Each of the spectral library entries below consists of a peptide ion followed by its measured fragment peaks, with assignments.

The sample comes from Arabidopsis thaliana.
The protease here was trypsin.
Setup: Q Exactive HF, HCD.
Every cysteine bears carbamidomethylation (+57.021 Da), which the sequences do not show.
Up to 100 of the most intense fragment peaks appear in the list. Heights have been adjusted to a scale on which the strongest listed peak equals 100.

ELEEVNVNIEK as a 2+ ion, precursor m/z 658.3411
m/z 102.055, intensità 33 "a1"
m/z 110.072, intensità 10
m/z 115.050, intensità 2
m/z 120.081, intensità 18
m/z 129.066, intensità 10
m/z 129.102, intensità 18 "y1-H2O"
m/z 130.086, intensità 13 "y1-NH3"
m/z 136.076, intensità 13
m/z 143.118, intensità 7
m/z 147.113, intensità 25 "y1"
m/z 157.134, intensità 3
m/z 170.117, intensità 2
m/z 171.112, intensità 7
m/z 173.092, intensità 2
m/z 175.119, intensità 2
m/z 183.113, intensità 2
m/z 197.128, intensità 50
m/z 201.087, intensità 8
m/z 201.123, intensità 7 "int(EV-CO)"
m/z 207.113, intensità 3
m/z 209.864, intensità 13
m/z 214.118, intensità 8 "int(VN)"
m/z 215.139, intensità 100 "a2"
m/z 218.149, intensità 3
m/z 225.123, intensità 41 "b2-H2O"
m/z 228.134, intensità 2 "int(NI)"
m/z 229.118, intensità 9 "int(EV)"
m/z 230.078, intensità 3
m/z 231.098, intensità 4 "int(EE-CO)"
m/z 233.165, intensità 3
m/z 240.098, intensità 4
m/z 241.082, intensità 25 "int(EE-H2O)"
m/z 243.134, intensità 33 "b2"
m/z 244.134, intensità 3
m/z 258.111, intensità 3
m/z 258.145, intensità 13 "y2-H2O"
m/z 259.092, intensità 42 "int(EE)"
m/z 260.197, intensità 3
m/z 261.157, intensità 2
m/z 276.156, intensità 16 "y2"
m/z 294.144, intensità 7
m/z 298.212, intensità 6
m/z 302.103, intensità 4
m/z 312.155, intensità 3
m/z 326.171, intensità 9
m/z 328.161, intensità 7 "int(NVN)"
m/z 331.234, intensità 6
m/z 340.151, intensità 4 "int(EEV-H2O)"
m/z 343.160, intensità 2 "int(EVN)"
m/z 354.165, intensità 34 "b3-H2O"
m/z 357.175, intensità 4 "int(NIE)"
m/z 358.161, intensità 4 "int(EEV)"
m/z 372.177, intensità 13 "b3"
m/z 387.133, intensità 3
m/z 389.239, intensità 11 "y3"
m/z 390.198, intensità 2
m/z 411.186, intensità 9
m/z 441.248, intensità 4 "int(NVNI)"
m/z 446.264, intensità 3
m/z 454.194, intensità 3
m/z 456.152, intensità 3
m/z 465.199, intensità 4
m/z 474.163, intensità 3
m/z 478.305, intensità 3
m/z 483.208, intensità 23 "b4-H2O"
m/z 486.256, intensità 3 "y4-NH3"
m/z 501.222, intensità 7 "b4"
m/z 503.283, intensità 46 "y4"
m/z 553.259, intensità 8
m/z 570.294, intensità 3
m/z 582.277, intensità 4 "b5-H2O"
m/z 602.350, intensità 24 "y5"
m/z 606.269, intensità 4
m/z 615.236, intensità 4
m/z 641.365, intensità 2
m/z 660.390, intensità 10
m/z 669.354, intensità 3
m/z 699.362, intensità 7 "y6-NH3"
m/z 716.393, intensità 81 "y6"
m/z 719.354, intensità 9
m/z 727.358, intensità 3
m/z 728.396, intensità 4
m/z 790.395, intensità 21
m/z 795.382, intensità 4 "b7-H2O"
m/z 798.423, intensità 7
m/z 804.349, intensità 4
m/z 815.462, intensità 55 "y7"
m/z 889.471, intensità 3
m/z 910.481, intensità 7
m/z 917.435, intensità 4
m/z 926.492, intensità 7 "y8-H2O"
m/z 927.475, intensità 3 "y8-NH3"
m/z 944.505, intensità 43 "y8"
m/z 1004.487, intensità 9
m/z 1046.477, intensità 2
m/z 1055.523, intensità 4
m/z 1056.495, intensità 3
m/z 1057.511, intensità 4
m/z 1073.551, intensità 48 "y9"
m/z 1117.580, intensità 2
How sure: 99%

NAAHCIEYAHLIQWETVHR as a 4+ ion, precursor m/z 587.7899
m/z 101.072, intensità 7 "Imm-Q"
m/z 102.055, intensità 22 "Imm-E"
m/z 103.055, intensità 5
m/z 110.072, intensità 52 "Imm-H"
m/z 120.081, intensità 100
m/z 129.103, intensità 21
m/z 130.065, intensità 26
m/z 130.086, intensità 7
m/z 133.043, intensità 6 "Imm-C(cam)"
m/z 136.076, intensità 56 "Imm-Y"
m/z 141.066, intensità 5
m/z 147.113, intensità 25
m/z 158.093, intensità 11 "a2"
m/z 159.078, intensità 10
m/z 159.091, intensità 56 "Imm-W"
m/z 171.150, intensità 5
m/z 173.128, intensità 9
m/z 174.440, intensità 4
m/z 175.119, intensità 38 "y1"
m/z 186.088, intensità 7 "b2"
m/z 187.071, intensità 30
m/z 189.087, intensità 7
m/z 201.123, intensità 20
m/z 208.967, intensità 52
m/z 209.103, intensità 17
m/z 217.082, intensità 8
m/z 229.118, intensità 6
m/z 242.114, intensità 12
m/z 242.148, intensità 5
m/z 249.123, intensità 31
m/z 256.652, intensità 8 "y4++"
m/z 260.196, intensità 6
m/z 276.153, intensità 6
m/z 277.119, intensità 25
m/z 277.154, intensità 6
m/z 278.117, intensità 6
m/z 288.200, intensità 5
m/z 302.106, intensità 23
m/z 311.141, intensità 7
m/z 312.174, intensità 24 "y2"
m/z 322.187, intensità 7 "int(AHL)"
m/z 336.129, intensità 5
m/z 337.739, intensità 5
m/z 361.198, intensità 25
m/z 411.246, intensità 23 "y3"
m/z 430.209, intensità 5
m/z 437.705, intensità 35
m/z 439.213, intensità 11
m/z 471.201, intensità 5 "b8-H2O++"
m/z 492.264, intensità 6
m/z 496.121, intensità 5
m/z 496.952, intensità 5
m/z 512.295, intensità 87 "y4"
m/z 513.291, intensità 9
m/z 514.208, intensità 6
m/z 527.844, intensità 5
m/z 545.090, intensità 5
m/z 548.241, intensità 7
m/z 550.300, intensità 8
m/z 569.768, intensità 6
m/z 584.252, intensità 23 "b10++"
m/z 584.765, intensità 6
m/z 585.240, intensità 20
m/z 595.344, intensità 9
m/z 623.322, intensità 9 "y5-H2O"
m/z 640.799, intensità 25 "b11++"
m/z 641.329, intensità 39 "y5"
m/z 659.832, intensità 5
m/z 662.314, intensità 8
m/z 679.340, intensità 6
m/z 680.333, intensità 10
m/z 697.330, intensità 10 "b12++"
m/z 698.326, intensità 19
m/z 718.337, intensità 6
m/z 761.367, intensità 21 "b13++"
m/z 768.359, intensità 19
m/z 777.362, intensità 10
m/z 802.361, intensità 6
m/z 827.416, intensità 10 "y6"
m/z 833.411, intensità 8
m/z 874.404, intensità 66
m/z 876.422, intensità 9
m/z 877.426, intensità 10
m/z 895.422, intensità 8
m/z 897.410, intensità 7
m/z 915.445, intensità 19
m/z 955.464, intensità 7 "y7"
m/z 974.471, intensità 7
m/z 986.488, intensità 10
m/z 1030.421, intensità 6 "b9"
m/z 1466.656, intensità 6
m/z 1483.351, intensità 6
m/z 2150.516, intensità 5
How sure: 99%

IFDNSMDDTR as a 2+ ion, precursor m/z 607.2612
m/z 105.926, intensità 4
m/z 110.072, intensità 17
m/z 120.081, intensità 69 "Imm-F"
m/z 129.102, intensità 6
m/z 130.087, intensità 4
m/z 136.076, intensità 14
m/z 136.438, intensità 3
m/z 147.113, intensità 5
m/z 159.113, intensità 3
m/z 175.119, intensità 12 "y1"
m/z 180.102, intensità 5
m/z 183.113, intensità 4
m/z 197.184, intensità 2
m/z 201.123, intensità 4
m/z 209.489, intensità 12
m/z 209.513, intensità 11
m/z 223.156, intensità 6
m/z 233.165, intensità 98 "a2"
m/z 233.190, intensità 5
m/z 235.107, intensità 5 "int(FD-CO)"
m/z 251.151, intensità 4
m/z 258.154, intensità 4 "y2-H2O"
m/z 261.128, intensità 5
m/z 261.160, intensità 23 "b2"
m/z 263.104, intensità 3 "int(FD)"
m/z 276.167, intensità 76 "y2"
m/z 279.135, intensità 4
m/z 302.075, intensità 11
m/z 302.112, intensità 3
m/z 376.186, intensità 5 "b3"
m/z 391.193, intensità 12 "y3"
m/z 476.239, intensità 3
m/z 506.220, intensità 13 "y4"
m/z 577.261, intensità 3 "b5"
m/z 637.258, intensità 18 "y5"
m/z 724.292, intensità 23 "y6"
m/z 772.309, intensità 4
m/z 817.340, intensità 3
m/z 821.308, intensità 4 "y7-NH3"
m/z 838.337, intensità 34 "y7"
m/z 935.332, intensità 4
m/z 936.344, intensità 16 "y8-NH3"
m/z 953.364, intensità 100 "y8"
m/z 954.382, intensità 27
m/z 1083.401, intensità 4 "y9-NH3"
m/z 1100.433, intensità 36 "y9"
How sure: 99%

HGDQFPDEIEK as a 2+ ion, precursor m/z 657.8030
m/z 101.072, intensità 7 "Imm-Q"
m/z 102.056, intensità 29 "Imm-E"
m/z 110.072, intensità 100 "Imm-H"
m/z 129.102, intensità 41 "y1-H2O"
m/z 130.086, intensità 28 "y1-NH3"
m/z 138.066, intensità 8
m/z 143.312, intensità 6
m/z 147.113, intensità 38 "y1"
m/z 173.004, intensità 6
m/z 195.087, intensità 49 "b2"
m/z 240.134, intensità 8
m/z 258.145, intensità 42 "y2-H2O"
m/z 276.156, intensità 44 "y2"
m/z 292.105, intensità 11 "b3-H2O"
m/z 302.070, intensità 50
m/z 302.114, intensità 33
m/z 310.114, intensità 26 "b3"
m/z 330.531, intensità 8
m/z 336.291, intensità 8
m/z 342.133, intensità 8
m/z 389.240, intensità 13 "y3"
m/z 410.179, intensità 8 "a4"
m/z 438.172, intensità 9 "b4"
m/z 518.283, intensità 14 "y4"
m/z 557.233, intensità 7
m/z 585.239, intensità 57 "b5"
m/z 648.796, intensità 9 "parent-H2O++"
m/z 730.359, intensità 46 "y6"
m/z 730.491, intensità 9
m/z 755.912, intensità 13
m/z 797.323, intensità 26 "b7"
m/z 832.079, intensità 8
m/z 849.330, intensità 7
m/z 926.366, intensità 41 "b8"
m/z 1039.449, intensità 15 "b9"
m/z 1120.513, intensità 15 "y9"
m/z 1177.540, intensità 34 "y10"
How sure: 99%

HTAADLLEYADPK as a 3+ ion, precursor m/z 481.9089
m/z 102.055, intensità 43 "Imm-E"
m/z 104.053, intensità 3
m/z 106.049, intensità 2
m/z 110.072, intensità 6 "Imm-H"
m/z 120.081, intensità 47
m/z 129.066, intensità 8
m/z 129.102, intensità 23 "y1-H2O"
m/z 130.050, intensità 3
m/z 130.086, intensità 25 "y1-NH3"
m/z 132.081, intensità 1
m/z 136.064, intensità 1
m/z 136.076, intensità 33 "Imm-Y"
m/z 141.066, intensità 7
m/z 147.113, intensità 52 "y1"
m/z 149.117, intensità 1
m/z 152.106, intensità 2
m/z 157.060, intensità 1
m/z 170.117, intensità 2
m/z 183.149, intensità 1
m/z 197.128, intensità 100
m/z 197.150, intensità 1
m/z 215.116, intensità 1
m/z 215.139, intensità 45
m/z 219.113, intensità 3
m/z 225.123, intensità 35
m/z 226.155, intensità 4 "y2-H2O"
m/z 231.113, intensità 9
m/z 239.113, intensità 4 "b2"
m/z 243.135, intensità 10
m/z 243.650, intensità 2
m/z 244.165, intensità 40 "y2"
m/z 249.124, intensità 3
m/z 258.144, intensità 3
m/z 259.108, intensità 1
m/z 260.143, intensità 3
m/z 262.140, intensità 2
m/z 267.115, intensità 6
m/z 269.113, intensità 3
m/z 270.123, intensità 3
m/z 276.155, intensità 3
m/z 277.118, intensità 10
m/z 278.153, intensità 39
m/z 279.970, intensità 10
m/z 280.150, intensità 26
m/z 281.965, intensità 4
m/z 283.144, intensità 6
m/z 295.111, intensità 2
m/z 301.961, intensità 5
m/z 311.138, intensità 8
m/z 326.170, intensità 6
m/z 340.186, intensità 2
m/z 350.135, intensità 2 "int(YAD)"
m/z 354.166, intensità 23
m/z 359.194, intensità 1 "y3"
m/z 366.179, intensità 2
m/z 377.533, intensità 2
m/z 381.189, intensità 2 "b4"
m/z 382.136, intensità 2
m/z 394.176, intensità 2
m/z 422.170, intensità 8
m/z 430.229, intensità 3 "y4"
m/z 440.180, intensità 6
m/z 441.220, intensità 21
m/z 442.222, intensità 27
m/z 443.217, intensità 32
m/z 455.234, intensità 4
m/z 457.231, intensità 2
m/z 463.824, intensità 2
m/z 473.239, intensità 2
m/z 474.242, intensità 3
m/z 478.205, intensità 5 "b5-H2O"
m/z 486.292, intensità 10
m/z 496.215, intensità 15 "b5"
m/z 501.234, intensità 6
m/z 563.292, intensità 1
m/z 565.796, intensità 4
m/z 581.304, intensità 5 "a6"
m/z 582.253, intensità 3
m/z 588.285, intensità 14
m/z 589.288, intensità 26
m/z 590.287, intensità 49
m/z 593.292, intensità 9 "y5"
m/z 601.320, intensità 1
m/z 609.298, intensità 19 "b6"
m/z 694.389, intensità 1
m/z 695.340, intensità 2
m/z 699.319, intensità 4
m/z 700.320, intensità 9
m/z 701.320, intensità 29
m/z 717.327, intensità 6
m/z 718.331, intensità 20
m/z 719.331, intensità 51
m/z 722.341, intensità 11 "y6"
m/z 748.388, intensità 2
m/z 832.413, intensità 5
m/z 835.411, intensità 1 "y7"
m/z 851.426, intensità 3 "b8"
m/z 866.461, intensità 1
How sure: 99%